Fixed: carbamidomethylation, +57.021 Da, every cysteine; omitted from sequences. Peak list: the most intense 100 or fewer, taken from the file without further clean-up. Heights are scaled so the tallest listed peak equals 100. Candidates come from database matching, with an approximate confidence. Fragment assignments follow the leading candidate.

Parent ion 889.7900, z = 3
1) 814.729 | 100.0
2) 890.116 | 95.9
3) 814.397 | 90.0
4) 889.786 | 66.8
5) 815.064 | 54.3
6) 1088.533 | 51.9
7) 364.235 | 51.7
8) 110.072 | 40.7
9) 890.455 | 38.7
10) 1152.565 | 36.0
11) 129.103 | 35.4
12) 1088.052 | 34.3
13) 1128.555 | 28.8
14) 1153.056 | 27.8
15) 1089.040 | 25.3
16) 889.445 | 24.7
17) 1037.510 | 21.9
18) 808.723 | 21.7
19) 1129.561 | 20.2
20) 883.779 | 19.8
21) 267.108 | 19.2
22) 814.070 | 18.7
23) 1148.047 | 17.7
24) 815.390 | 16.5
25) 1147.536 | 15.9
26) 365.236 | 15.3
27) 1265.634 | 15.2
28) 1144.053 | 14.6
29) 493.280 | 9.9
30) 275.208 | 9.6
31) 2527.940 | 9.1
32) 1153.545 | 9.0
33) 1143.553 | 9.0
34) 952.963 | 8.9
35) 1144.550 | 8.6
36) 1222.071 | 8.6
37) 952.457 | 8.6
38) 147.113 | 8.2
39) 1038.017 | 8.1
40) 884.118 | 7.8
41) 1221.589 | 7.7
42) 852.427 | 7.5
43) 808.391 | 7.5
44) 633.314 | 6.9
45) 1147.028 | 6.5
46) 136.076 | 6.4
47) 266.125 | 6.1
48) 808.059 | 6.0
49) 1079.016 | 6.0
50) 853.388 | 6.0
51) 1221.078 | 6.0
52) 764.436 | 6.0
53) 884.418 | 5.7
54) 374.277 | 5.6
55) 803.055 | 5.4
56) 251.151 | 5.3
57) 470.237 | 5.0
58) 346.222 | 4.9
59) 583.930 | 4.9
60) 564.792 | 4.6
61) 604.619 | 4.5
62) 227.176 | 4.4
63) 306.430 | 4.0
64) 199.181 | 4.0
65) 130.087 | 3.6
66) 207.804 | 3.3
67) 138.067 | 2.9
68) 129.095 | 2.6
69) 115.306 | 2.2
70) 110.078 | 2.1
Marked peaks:
147.11  y1
275.21  y2
374.28  y3
1128.56  y9
564.79  y9^2
1265.63  y10
633.31  y10^2
952.46  y16^2
1037.51  y18^2
1088.05  y19^2
1152.57  y20^2
1221.08  y21^2
814.40  y21^3
227.18  b2
364.24  b3
493.28  b4
764.44  b7
1147.54  b20^2
129.10  y1-H2O
130.09  y1-NH3
1079.02  y19-H2O^2
1143.55  y20-H2O^2
1144.05  y20-NH3^2
346.22  b3-H2O
199.18  a2
883.78  prec-H2O^3
889.79  prec^3
251.15  internal-LH
267.11  internal-HQ[+0.9840]
110.07  Imm-H
136.08  Imm-Y
365.24  b3 13C
814.73  y21^3 13C
815.06  y21^3 13C2
884.12  prec-H2O^3 13C
890.12  prec^3 13C
890.46  prec^3 13C2
952.96  y16^2 13C
1038.02  y18^2 13C
1129.56  y9 13C
1144.55  y20-NH3^2 13C
1148.05  b20^2 13C
1153.06  y20^2 13C
1221.59  y21^2 13C
Possible identities:
  LLHQ[+0.9840]TGLSLYSTSHGFYEEEVKK [highly likely]
Elemental formula: C121H183N29O39
Mass error: +9.5 ppm
Explained intensity: 79%
Protein: Ethylmalonyl-CoA decarboxylase (ECHDC1, Q9NTX5)
Taxon: Homo sapiens
Measured neutral mass: 2666.348 Da

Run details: Biological source: Homo sapiens. Protease for the digest: trypsin. Spectra were acquired by HCD fragmentation.